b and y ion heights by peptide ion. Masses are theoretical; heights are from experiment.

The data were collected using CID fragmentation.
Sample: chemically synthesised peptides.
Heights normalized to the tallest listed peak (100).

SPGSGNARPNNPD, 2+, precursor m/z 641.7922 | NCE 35
231.098	47	y2
242.114	3	b3
329.146	4	b4
345.140	6	y3
386.167	2	b5
392.191	1	y7 2+
459.183	1	y4
469.726	6	b10 2+
500.210	7	b6
521.239	2	y10 2+
526.747	37	b11 2+
549.750	22	y11 2+
556.236	56	y5
571.247	6	b7
575.273	29	b12 2+
598.276	43	y12 2+
712.337	27	y6
727.348	69	b8
783.374	20	y7
824.401	1	b9
897.417	15	y8
938.444	16	b10
954.439	24	y9
1041.471	10	y10
1052.487	100	b11
1098.492	20	y11
1195.545	1	y12

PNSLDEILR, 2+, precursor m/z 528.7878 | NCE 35
175.119	13	y1
212.103	42	b2
288.203	16	y2
299.135	20	b3
323.182	1	y5 2+
379.724	1	y6 2+
401.287	23	y3
412.219	9	b4
423.240	1	y7 2+
480.261	3	y8 2+
645.357	83	y5
656.289	4	b6
758.441	34	y6
769.373	4	b7
845.473	100	y7
882.457	4	b8
959.516	30	y8

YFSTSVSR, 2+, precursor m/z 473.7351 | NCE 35
175.119	1	y1
224.629	1	y4 2+
262.151	3	y2
275.153	1	y5 2+
311.139	51	b2
318.669	1	y6 2+
361.219	5	y3
392.203	1	y7 2+
398.171	7	b3
448.251	8	y4
499.219	1	b4
549.299	12	y5
586.251	1	b5
636.331	100	y6
685.319	1	b6
772.351	1	b7
783.400	5	y7

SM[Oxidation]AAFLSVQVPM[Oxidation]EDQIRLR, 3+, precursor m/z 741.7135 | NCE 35
222.656	1	y3 2+
235.075	6	b2
279.198	1	y4 2+
288.203	2	y2
306.112	9	b3
343.227	1	y5 2+
377.149	10	b4
400.741	1	y6 2+
444.304	1	y3
465.262	1	y7 2+
524.217	9	b5
538.779	1	y8 2+
557.388	1	y4
587.306	20	y9 2+
637.301	25	b6
685.447	3	y5
700.869	17	y11 2+
724.333	9	b7
750.404	10	y12 2+
793.920	81	y13 2+
800.474	1	y6
823.402	3	b8
850.462	74	y14 2+
923.996	100	y15 2+
929.516	1	y7
951.460	3	b9
968.469	1	b17 2+
1025.011	1	b18 2+
1050.529	3	b10
1076.552	1	y8
1147.582	1	b11
1173.604	1	y9
1272.673	1	y10
1294.617	1	b12
1538.687	1	b14

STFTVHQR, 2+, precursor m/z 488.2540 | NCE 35
175.119	4	y1
189.087	6	b2
270.156	3	y4 2+
303.178	22	y2
320.680	7	y5 2+
336.155	2	b3
337.169	1	b6 2+
394.214	100	y6 2+
401.198	3	b7 2+
437.203	9	b4
440.236	62	y3
444.738	13	y7 2+
536.271	3	b5
539.305	32	y4
640.353	49	y5
673.330	14	b6
787.421	31	y6
801.389	5	b7
888.469	1	y7

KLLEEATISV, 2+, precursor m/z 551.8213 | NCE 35
205.118	39	y2
242.186	1	b2
307.181	1	b5 2+
318.202	5	y3
342.700	1	b6 2+
355.270	4	b3
393.224	1	b7 2+
419.250	7	y4
449.766	4	b8 2+
484.313	37	b4
490.287	6	y5
493.282	58	b9 2+
613.356	9	b5
619.330	5	y6
684.393	12	b6
748.372	4	y7
785.440	15	b7
861.456	1	y8
898.524	100	b8
974.540	1	y9
985.556	20	b9

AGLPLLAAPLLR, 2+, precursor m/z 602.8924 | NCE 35
175.119	1	y1
242.150	1	b3
288.203	1	y2
320.711	1	y6 2+
339.203	1	b4
377.253	1	y7 2+
401.287	1	y3
433.795	1	y8 2+
452.287	6	b5
482.321	100	y9 2+
498.340	25	y4
565.371	28	b6
567.374	5	y11 2+
569.377	26	y5
636.408	20	b7
640.414	29	y6
707.445	18	b8
753.498	11	y7
804.498	1	b9
866.582	2	y8
917.582	1	b10
963.635	10	y9
1030.666	2	b11
1076.719	1	y10

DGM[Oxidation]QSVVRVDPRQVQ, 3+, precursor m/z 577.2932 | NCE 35
173.056	1	b2
246.145	1	y2
314.182	10	y5 2+
320.091	10	b3
374.203	1	y3
421.230	1	y7 2+
445.213	13	b8 2+
448.150	6	b4
494.748	8	b9 2+
499.281	43	y8 2+
530.305	2	y4
535.182	11	b5
548.815	69	y9 2+
552.261	60	b10 2+
598.349	25	y10 2+
600.788	1	b11 2+
627.357	90	y5
634.250	6	b6
641.865	79	y11 2+
678.838	1	b12 2+
705.894	100	y12 2+
733.319	8	b7
742.384	13	y6
779.412	7	y13 2+
792.402	53	b14 2+
807.923	1	y14 2+
841.453	5	y7
889.420	1	b8
988.488	1	b9
1103.515	4	b10

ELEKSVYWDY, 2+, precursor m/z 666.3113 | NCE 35
182.081	1	y1
243.134	6	b2
294.155	1	b5 2+
297.108	89	y2
372.177	6	b3
425.221	1	b7 2+
483.187	85	y3
500.271	5	b4
518.261	5	b8 2+
545.248	3	y8 2+
575.774	30	b9 2+
587.304	6	b5
646.251	100	y4
686.372	36	b6
745.319	8	y5
832.351	47	y6
849.435	56	b7
960.446	14	y7
1035.515	67	b8
1089.489	16	y8
1150.542	38	b9
1202.573	1	y9

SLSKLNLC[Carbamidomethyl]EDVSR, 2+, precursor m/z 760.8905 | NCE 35
262.151	5	y2
288.155	2	b3
322.192	1	b6 2+
361.219	22	y3
383.163	2	y6 2+
416.250	6	b4
439.705	1	y7 2+
476.246	13	y4
496.727	1	y8 2+
523.271	1	b9 2+
529.334	27	b5
553.269	1	y9 2+
605.289	11	y5
617.316	30	y10 2+
630.319	1	b11 2+
643.377	12	b6
660.832	77	y11 2+
717.375	6	y12 2+
756.461	1	b7
765.320	7	y6
878.404	31	y7
916.492	3	b8
992.447	100	y8
1045.535	5	b9
1105.531	77	y9
1160.562	17	b10
1233.626	4	y10
1259.630	5	b11
1320.658	6	y11
1346.662	2	b12

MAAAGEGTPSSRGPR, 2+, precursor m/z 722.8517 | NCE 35
203.085	1	b2
272.172	5	y2
274.122	22	b3
329.193	26	y3
345.159	7	b4
378.709	9	y7 2+
402.181	5	b5
429.233	5	y8 2+
457.744	100	y9 2+
485.294	7	y4
522.265	3	y10 2+
531.223	7	b6
550.776	11	y11 2+
572.326	7	y5
586.294	17	y12 2+
587.269	4	b13 2+
588.245	2	b7
621.813	25	y13 2+
635.796	2	b14 2+
657.331	14	y14 2+
659.358	7	y6
689.292	10	b8
756.411	30	y7
786.345	1	b9
857.459	3	y8
873.377	2	b10
914.480	24	y9
960.409	1	b11
1043.523	2	y10
1100.544	6	y11
1116.510	21	b12
1171.581	2	y12
1173.532	8	b13
1242.619	2	y13
1270.584	11	b14

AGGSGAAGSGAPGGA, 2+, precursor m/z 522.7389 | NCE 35
147.076	1	y2
186.087	1	b3
204.098	1	y3
273.119	1	b4
301.151	98	y4
330.141	1	b5
372.188	7	y5
401.178	6	b6
429.209	13	y6
472.215	9	b7
516.241	3	y7
529.237	1	b8
573.263	16	y8
616.269	12	b9
644.300	12	y9
673.290	6	b10
715.337	1	y10
744.327	100	b11
772.358	2	y11
841.380	1	b12
859.390	1	y12
898.401	3	b13
916.412	1	y13
955.423	2	b14

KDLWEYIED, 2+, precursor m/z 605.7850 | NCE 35
244.129	2	b2
263.087	21	y2
272.150	1	b4 2+
357.213	6	b3
376.171	10	y3
418.203	3	b6 2+
474.745	15	b7 2+
539.235	86	y4
539.266	86	b8 2+
543.293	23	b4
668.277	16	y5
672.335	44	b5
835.398	32	b6
854.357	8	y6
948.483	100	b7
967.441	2	y7
1077.525	43	b8
1082.468	2	y8